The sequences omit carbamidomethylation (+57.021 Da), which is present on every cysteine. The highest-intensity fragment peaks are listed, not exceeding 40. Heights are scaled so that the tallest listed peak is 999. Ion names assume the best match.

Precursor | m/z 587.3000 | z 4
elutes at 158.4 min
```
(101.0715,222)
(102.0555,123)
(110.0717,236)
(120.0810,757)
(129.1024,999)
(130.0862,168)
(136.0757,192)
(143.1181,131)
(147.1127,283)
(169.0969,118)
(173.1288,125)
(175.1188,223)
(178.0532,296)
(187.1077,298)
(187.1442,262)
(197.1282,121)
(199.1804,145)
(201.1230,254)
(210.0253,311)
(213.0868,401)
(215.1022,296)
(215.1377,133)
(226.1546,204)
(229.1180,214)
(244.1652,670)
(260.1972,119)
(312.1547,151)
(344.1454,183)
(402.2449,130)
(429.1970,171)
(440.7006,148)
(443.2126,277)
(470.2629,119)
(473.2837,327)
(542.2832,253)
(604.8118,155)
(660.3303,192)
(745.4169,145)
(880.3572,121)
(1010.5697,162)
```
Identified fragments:
147.1127	y_1 +K
244.1652	y_2 +P
470.2629	y_7++
604.8118	y_10++ +GPD
215.1022	b_2 +VD
443.2126	b_4 +ID
542.2832	b_5 +V
129.1024	y_1-H2O
130.0862	y_1-NH3
226.1546	y_2-H2O
660.3303	y_11-H2O++
187.1077	a_2
312.1547	internal DVP
344.1454	internal DID
110.0717	immonium H
Match: VDIDVPDVGVQ[+0.9840]GPDWHLKMPK
Certainty: medium, 80%
Also possible: VDIDVPDVGVQGPDWHLKMPK picked at isotope +1 - very low, 5%
Protein match: Neuroblast differentiation-associated protein AHNAK (AHNAK, Q09666)

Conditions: The biological source of the sample is Homo sapiens. Sample details: material: peripheral blood mononuclear cells; treatment: untreated control; extract: cytoplasmic proteins; method: LC-MS/MS, Q Exactive. Acquired with HCD fragmentation.